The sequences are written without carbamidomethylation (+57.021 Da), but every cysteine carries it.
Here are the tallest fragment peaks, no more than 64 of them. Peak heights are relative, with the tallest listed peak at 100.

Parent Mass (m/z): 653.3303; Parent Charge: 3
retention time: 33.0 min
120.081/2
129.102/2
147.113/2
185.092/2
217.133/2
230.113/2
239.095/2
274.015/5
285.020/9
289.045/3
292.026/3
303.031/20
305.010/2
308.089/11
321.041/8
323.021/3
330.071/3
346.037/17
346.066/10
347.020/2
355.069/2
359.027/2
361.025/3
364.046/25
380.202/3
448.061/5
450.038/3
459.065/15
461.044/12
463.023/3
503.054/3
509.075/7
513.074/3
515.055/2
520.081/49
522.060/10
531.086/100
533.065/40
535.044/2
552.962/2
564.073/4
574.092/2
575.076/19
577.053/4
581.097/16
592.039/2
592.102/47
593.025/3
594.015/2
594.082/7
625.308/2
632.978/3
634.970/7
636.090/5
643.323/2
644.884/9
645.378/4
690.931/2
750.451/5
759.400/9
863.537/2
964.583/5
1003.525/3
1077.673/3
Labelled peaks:
759.400 → y7
380.202 → y7 2+
1003.525 → y9
625.308 → b6-H2O
643.323 → b6
120.081 → immonium F
Candidate peptides:
1. FHALSSPQSPFPTTPTSR (tentative)
Measured neutral mass: 1956.969 Da
Further peaks fit a co-eluting peptide: QTLTIYQALKK (2+), giving y1 147.113, b2 230.113, y6 750.451, y7 863.537, y8 964.583, y9 1077.673

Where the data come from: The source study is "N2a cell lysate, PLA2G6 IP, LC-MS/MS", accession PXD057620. Taxon: Mus musculus. Sample conditions: strain: N2a; material: cell lysate; treatment: IgG control pull-down; medium: DMEM with 10% fetal bovine serum; extract: co-immunoprecipitation, in-gel trypsin digest. Digestion was done with trypsin. Measured on Q Exactive (HCD).